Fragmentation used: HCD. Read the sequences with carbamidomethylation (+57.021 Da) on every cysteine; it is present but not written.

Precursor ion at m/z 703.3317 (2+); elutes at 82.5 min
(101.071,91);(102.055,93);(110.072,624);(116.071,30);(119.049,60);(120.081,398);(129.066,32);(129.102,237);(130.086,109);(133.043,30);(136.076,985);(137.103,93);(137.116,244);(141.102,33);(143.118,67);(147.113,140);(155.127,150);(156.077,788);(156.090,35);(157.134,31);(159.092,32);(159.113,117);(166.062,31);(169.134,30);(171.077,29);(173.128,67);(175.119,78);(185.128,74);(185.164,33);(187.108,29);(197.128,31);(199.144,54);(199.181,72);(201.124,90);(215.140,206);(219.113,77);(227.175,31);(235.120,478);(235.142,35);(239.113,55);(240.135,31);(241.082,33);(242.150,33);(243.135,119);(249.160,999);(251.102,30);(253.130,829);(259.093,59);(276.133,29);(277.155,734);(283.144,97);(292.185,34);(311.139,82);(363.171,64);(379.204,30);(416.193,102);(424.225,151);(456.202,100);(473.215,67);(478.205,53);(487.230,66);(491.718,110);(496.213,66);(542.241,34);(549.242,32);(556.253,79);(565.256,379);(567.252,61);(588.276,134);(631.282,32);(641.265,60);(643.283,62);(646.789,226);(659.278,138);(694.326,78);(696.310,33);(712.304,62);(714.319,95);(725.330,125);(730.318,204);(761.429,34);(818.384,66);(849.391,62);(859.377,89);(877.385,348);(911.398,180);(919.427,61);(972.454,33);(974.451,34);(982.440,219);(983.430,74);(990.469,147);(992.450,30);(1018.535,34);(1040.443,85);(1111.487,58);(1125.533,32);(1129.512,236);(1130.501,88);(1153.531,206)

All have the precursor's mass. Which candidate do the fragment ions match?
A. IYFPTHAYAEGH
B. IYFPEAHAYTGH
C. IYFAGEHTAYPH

Best fit: C
b and y ion matches: 8 for A, 8 for B and 20 for C.

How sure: 99%
Peak labels:
249.16: a2+
136.08: immonium Y
253.13: y2+
156.08: y1+
277.16: b2+
110.07: immonium H
235.12: y2-H2O+
120.08: immonium F
565.26: y10++
1129.51: y10+
646.79: y11++
982.44: y9+
1153.53: b10+
911.40: y8+
424.23: b3+
990.47: b9+
588.28: y5+
725.33: y6+
491.72: y9++
416.19: y3+
456.20: y8++
283.14: int(YF-CO)
102.06: immonium E
101.07: int(AG-CO)
311.14: int(YF)
556.25: y10-H2O++
694.33: precursor-H2O++
219.11: int(FA)
473.22: int(HTAY)
818.38: b7+
487.23: y4+
363.17: y6++
919.43: b8+
1111.49: y10-H2O+
239.11: int(HT)
972.45: b9-H2O+
1125.53: a10+
129.07: int(AG)
276.13: int(FAG)